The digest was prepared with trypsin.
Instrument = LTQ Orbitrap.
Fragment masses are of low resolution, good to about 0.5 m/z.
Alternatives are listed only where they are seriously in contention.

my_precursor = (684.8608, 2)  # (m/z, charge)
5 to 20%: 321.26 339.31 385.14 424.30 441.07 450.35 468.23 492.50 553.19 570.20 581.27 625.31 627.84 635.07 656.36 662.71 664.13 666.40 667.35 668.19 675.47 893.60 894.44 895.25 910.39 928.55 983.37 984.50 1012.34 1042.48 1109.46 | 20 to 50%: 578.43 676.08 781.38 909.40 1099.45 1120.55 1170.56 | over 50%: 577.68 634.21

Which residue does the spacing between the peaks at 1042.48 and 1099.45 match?
The residue mass of glycine (G) is 57.02, which matches the gap of 56.97.

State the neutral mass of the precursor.
1367.707 Da, calculated as (m/z − 1.00728) × 2.

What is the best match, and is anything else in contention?
TPAGNFVTLEEGK[+6.0201] [99%]

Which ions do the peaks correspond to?
339.31 y3
468.23 y4
581.27 y5
781.38 y7
928.55 y8
1042.48 y9
1099.45 y10
1170.56 y11
634.21 y12^2+
441.07 b5
321.26 y3-18
625.31 y12-18^2+
570.20 b6-18
1012.34 b10-18
676.08 p-18^2+